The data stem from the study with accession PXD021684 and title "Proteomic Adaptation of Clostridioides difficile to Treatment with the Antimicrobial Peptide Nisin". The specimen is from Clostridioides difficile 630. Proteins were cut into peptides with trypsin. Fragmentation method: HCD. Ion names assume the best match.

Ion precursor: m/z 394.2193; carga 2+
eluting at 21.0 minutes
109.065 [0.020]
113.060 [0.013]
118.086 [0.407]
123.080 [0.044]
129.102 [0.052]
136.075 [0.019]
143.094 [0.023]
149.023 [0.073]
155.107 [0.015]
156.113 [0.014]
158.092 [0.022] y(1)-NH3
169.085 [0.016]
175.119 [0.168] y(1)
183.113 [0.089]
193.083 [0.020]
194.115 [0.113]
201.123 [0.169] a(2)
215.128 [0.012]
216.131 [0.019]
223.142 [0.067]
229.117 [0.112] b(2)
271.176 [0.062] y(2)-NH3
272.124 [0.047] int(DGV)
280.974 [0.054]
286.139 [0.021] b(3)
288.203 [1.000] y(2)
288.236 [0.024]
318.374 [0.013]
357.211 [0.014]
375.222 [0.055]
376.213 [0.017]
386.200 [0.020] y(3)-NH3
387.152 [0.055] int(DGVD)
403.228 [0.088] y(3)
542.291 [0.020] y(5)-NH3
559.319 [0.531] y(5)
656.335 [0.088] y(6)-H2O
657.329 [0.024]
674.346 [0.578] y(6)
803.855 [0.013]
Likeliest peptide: IDGVDIR (near certain)
Mods: none
Molecular formula: C33H58N10O12
Calculated monoisotopic mass: 786.4236 Da
Mass error: +0.6 ppm
Protein: ABC-type transport system, multidrug-family ATP-binding/permease protein (CD630_28170, Q183Q0)
Location: 413-419
Species: Clostridioides difficile
Stretches of unproven order: none